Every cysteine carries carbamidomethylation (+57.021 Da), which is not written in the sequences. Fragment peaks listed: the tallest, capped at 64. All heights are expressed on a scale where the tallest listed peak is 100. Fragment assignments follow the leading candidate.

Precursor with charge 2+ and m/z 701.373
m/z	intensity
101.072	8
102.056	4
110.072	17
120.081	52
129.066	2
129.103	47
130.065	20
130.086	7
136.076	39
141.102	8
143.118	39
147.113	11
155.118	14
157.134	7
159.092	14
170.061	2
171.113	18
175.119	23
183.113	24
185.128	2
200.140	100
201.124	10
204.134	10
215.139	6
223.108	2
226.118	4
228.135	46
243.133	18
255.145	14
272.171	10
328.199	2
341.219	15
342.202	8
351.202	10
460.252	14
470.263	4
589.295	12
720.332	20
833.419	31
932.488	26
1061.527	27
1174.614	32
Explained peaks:
ion	m/z
y(1) +R	175.119
y(2) +P	272.171
y(4) +ST	460.252
y(5) +E	589.295
y(6) +M	720.332
y(7) +L	833.419
y(8) +V	932.488
y(9) +E	1061.527
y(10) +L	1174.614
b(2) +NI	228.135
b(3) +L	341.219
b(4) +E	470.263
y(2)-NH3	255.145
a(2)	200.140
LE-CO internal	215.139
LE internal	243.133
LEV internal	342.202
E immonium	102.056
Interpretation: NILEVLMESTPR (99%)
Modifications: none; Elemental formula: C60H104N16O20S; Intensity explained: 53%; Bond coverage: 9 of 11; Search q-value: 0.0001

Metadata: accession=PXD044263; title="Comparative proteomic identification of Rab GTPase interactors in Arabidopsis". The sample comes from Arabidopsis thaliana. Recorded for this sample: strain: Col-0; material: roots; treatment: naphthyl acetic acid; dose: 5 µM; time: 3 days after treatment (17 days growth); medium: 0.3x Murashige and Skoog, 1% sucrose, liquid; extract: anti-GFP co-immunoprecipitation of crosslinked microsomes. The protein sample was treated with trypsin for digestion. Recorded on Q Exactive.